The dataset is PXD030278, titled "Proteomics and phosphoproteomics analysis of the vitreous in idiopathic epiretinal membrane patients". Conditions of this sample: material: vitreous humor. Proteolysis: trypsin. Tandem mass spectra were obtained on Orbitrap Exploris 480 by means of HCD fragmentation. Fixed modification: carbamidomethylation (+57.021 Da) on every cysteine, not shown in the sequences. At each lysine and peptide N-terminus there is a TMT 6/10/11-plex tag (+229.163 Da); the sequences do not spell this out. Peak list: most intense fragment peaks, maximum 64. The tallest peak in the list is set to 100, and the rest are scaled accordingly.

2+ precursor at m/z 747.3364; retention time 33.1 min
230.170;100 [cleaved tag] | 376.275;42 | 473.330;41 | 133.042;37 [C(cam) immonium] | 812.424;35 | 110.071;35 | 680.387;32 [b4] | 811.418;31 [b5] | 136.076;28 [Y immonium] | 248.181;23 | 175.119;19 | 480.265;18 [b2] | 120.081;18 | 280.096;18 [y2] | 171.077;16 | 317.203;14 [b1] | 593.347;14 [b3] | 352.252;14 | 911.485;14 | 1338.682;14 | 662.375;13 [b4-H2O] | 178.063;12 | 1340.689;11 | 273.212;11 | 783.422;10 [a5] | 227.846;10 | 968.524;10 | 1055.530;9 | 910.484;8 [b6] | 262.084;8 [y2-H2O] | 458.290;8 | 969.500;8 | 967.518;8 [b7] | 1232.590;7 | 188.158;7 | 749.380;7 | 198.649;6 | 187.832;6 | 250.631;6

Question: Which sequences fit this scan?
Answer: SYLSMVGSCCT - very high, 99%

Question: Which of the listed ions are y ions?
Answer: y2.

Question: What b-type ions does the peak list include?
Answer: b1, b2, b3, b4, b5, b6 and b7.

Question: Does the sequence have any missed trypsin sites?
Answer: Zero missed sites.

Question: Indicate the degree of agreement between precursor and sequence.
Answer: The calculated value is m/z 747.3354, and the resulting error is +1.3 ppm.